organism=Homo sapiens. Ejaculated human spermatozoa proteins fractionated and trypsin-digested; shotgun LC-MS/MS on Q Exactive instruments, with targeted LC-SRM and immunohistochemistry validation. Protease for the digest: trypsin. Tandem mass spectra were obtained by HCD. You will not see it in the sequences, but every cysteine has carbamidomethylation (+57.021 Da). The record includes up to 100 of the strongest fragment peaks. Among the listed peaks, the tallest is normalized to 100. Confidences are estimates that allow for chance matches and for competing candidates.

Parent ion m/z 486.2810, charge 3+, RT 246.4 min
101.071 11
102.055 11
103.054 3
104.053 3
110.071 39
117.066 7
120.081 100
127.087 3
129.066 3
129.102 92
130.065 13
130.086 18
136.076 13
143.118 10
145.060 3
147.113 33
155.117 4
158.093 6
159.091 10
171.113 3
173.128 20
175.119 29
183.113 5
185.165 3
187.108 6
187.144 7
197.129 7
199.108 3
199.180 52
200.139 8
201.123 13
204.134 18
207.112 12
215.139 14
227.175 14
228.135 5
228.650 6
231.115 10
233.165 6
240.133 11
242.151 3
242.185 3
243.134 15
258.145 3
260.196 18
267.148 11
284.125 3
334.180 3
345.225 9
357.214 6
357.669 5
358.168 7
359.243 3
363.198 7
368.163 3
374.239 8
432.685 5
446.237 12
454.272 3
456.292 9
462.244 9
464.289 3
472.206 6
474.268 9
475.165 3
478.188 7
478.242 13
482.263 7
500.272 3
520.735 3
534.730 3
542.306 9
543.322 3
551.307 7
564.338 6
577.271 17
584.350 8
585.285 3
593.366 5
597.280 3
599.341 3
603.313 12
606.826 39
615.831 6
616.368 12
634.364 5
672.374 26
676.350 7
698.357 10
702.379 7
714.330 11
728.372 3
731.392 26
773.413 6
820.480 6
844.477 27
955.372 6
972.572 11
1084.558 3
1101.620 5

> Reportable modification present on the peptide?
No, there is none to report.

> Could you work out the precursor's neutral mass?
Result 1455.821 Da; calc: (m/z − 1.00728) × 3.

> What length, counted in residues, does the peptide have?
12 amino acid residues.

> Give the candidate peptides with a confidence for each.
ILEEKIDELNLK [0.99]

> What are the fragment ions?
y1 at 147.113 | y2 at 260.196 | y3 at 374.239 | y5 at 616.368 | y6 at 731.392 | y7 at 844.477 | y8 at 972.572 | y9 at 1101.620 | y9++ at 551.307 | y10++ at 615.831 | y11++ at 672.374 | b2 at 227.175 | y1-H2O at 129.102 | y1-NH3 at 130.086 | y2-H2O at 242.185 | y3-NH3 at 357.214 | y5-NH3 at 599.341 | y10-H2O++ at 606.826 | a2 at 199.180 | internal-DELN at 472.206 | internal-LEEK at 500.272 | imm. E at 102.055

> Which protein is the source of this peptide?
Centrosomal protein of 135 kDa (CEP135, Q66GS9), residues 703 to 714.